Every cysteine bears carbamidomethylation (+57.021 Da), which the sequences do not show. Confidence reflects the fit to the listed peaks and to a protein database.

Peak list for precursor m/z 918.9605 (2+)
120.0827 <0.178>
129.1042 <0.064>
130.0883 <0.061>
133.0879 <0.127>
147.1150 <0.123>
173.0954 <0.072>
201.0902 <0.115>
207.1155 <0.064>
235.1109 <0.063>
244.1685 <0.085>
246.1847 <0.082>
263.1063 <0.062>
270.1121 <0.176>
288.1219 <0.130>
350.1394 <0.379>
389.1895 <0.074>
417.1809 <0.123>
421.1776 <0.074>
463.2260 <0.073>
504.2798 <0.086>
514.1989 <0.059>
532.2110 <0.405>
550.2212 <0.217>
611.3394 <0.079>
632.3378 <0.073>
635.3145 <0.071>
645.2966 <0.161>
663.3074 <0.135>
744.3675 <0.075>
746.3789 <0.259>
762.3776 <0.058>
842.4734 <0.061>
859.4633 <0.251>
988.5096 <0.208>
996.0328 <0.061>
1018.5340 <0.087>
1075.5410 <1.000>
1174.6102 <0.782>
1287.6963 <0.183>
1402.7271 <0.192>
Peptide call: EASFDIVSEINQEEVK [99%]
Modifications: none
Elemental formula: C79H125N19O31
Calculated mass: 1835.8789 Da
Intensity explained: 89%
Peak identities:
120.0827 <0.178> = imm(F)
129.1042 <0.064> = y1-18
130.0883 <0.061> = y1-17
133.0879 <0.127> = ?
147.1150 <0.123> = y1
173.0954 <0.072> = a2
201.0902 <0.115> = b2
207.1155 <0.064> = internal SF-28
235.1109 <0.063> = internal SF
244.1685 <0.085> = ?
246.1847 <0.082> = y2
263.1063 <0.062> = internal FD
270.1121 <0.176> = b3-18
288.1219 <0.130> = b3
350.1394 <0.379> = internal SFD
389.1895 <0.074> = ?
417.1809 <0.123> = b4-18
421.1776 <0.074> = internal ASFD
463.2260 <0.073> = internal SFDI
504.2798 <0.086> = ?
514.1989 <0.059> = ?
532.2110 <0.405> = b5-18
550.2212 <0.217> = b5
611.3394 <0.079> = ?
632.3378 <0.073> = y5
635.3145 <0.071> = a6
645.2966 <0.161> = b6-18
663.3074 <0.135> = b6
744.3675 <0.075> = b7-18
746.3789 <0.259> = y6
762.3776 <0.058> = b7
842.4734 <0.061> = ?
859.4633 <0.251> = y7
988.5096 <0.208> = y8
996.0328 <0.061> = ?
1018.5340 <0.087> = ?
1075.5410 <1.000> = y9
1174.6102 <0.782> = y10
1287.6963 <0.183> = y11
1402.7271 <0.192> = y12

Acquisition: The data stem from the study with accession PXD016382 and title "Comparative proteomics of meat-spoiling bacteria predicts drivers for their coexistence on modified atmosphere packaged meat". The peptides come from proteins digested with trypsin. MS2 spectra: HCD, acquired on Q Exactive HF-X.